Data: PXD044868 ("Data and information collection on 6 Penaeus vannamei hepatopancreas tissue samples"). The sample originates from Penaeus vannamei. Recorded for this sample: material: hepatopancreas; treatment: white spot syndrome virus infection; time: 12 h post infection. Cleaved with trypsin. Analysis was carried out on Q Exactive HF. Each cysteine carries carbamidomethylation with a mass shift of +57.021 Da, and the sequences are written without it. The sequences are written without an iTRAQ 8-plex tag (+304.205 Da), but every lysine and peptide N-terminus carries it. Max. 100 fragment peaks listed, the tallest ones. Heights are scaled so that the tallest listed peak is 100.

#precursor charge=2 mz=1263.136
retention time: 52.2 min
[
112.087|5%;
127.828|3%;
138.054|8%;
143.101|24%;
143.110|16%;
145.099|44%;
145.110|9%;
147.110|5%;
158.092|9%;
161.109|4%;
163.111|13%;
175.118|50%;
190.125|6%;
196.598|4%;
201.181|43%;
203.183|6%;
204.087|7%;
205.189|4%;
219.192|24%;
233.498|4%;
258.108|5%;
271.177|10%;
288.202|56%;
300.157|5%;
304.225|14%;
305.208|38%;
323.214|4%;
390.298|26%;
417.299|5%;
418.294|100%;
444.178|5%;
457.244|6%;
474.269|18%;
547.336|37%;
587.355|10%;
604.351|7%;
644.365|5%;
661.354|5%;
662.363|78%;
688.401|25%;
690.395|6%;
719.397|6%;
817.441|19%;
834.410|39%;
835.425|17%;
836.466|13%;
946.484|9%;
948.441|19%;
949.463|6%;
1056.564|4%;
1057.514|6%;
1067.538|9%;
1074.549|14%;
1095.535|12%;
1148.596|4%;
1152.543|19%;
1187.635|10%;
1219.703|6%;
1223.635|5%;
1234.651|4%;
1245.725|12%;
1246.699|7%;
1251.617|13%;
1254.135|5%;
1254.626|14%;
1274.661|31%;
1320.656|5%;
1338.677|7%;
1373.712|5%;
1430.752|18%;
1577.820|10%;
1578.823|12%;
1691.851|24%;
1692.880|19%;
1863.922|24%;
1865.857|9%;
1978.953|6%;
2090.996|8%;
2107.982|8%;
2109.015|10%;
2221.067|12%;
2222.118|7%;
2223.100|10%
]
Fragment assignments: 112.087 [imm R-NH3], 158.092 [y1-NH3], 175.118 [y1], 258.108 [int QE], 271.177 [y2-NH3], 288.202 [y2], 300.157 [int LGE], 390.298 [a1], 418.294 [b1], 457.244 [y4-NH3], 474.269 [y4], 547.336 [b2], 587.355 [y5], 644.365 [b3-H2O], 662.363 [b3], 688.401 [y6], 719.397 [b4], 817.441 [y7], 834.410 [b5], 946.484 [y8], 948.441 [b6], 1057.514 [y9-NH3], 1067.538 [a7], 1074.549 [y9], 1095.535 [b7], 1152.543 [b8], 1187.635 [y10], 1251.617 [b9], 1254.135 [prec-H2O^2], 1254.626 [prec-NH3^2], 1274.661 [y11], 1320.656 [b10-H2O], 1373.712 [y12], 1430.752 [y13], 1577.820 [y14], 1578.823 [y14+i], 1691.851 [y15], 1863.922 [y17], 1978.953 [y18], 2090.996 [b17-H2O], 2107.982 [y19], 2109.015 [b17], 2221.067 [b18-NH3]
Suggested sequence: IEDGN(+0.98)NFGVSIQEETLGEIR
How sure: 99%
Modified residues: deamidation on N5
Chemical formula: C101[13C]7H173N28[15N]O40
Explained intensity: 65%
Protein's organism: Penaeus vannamei
Neutral mass: 2524.257 Da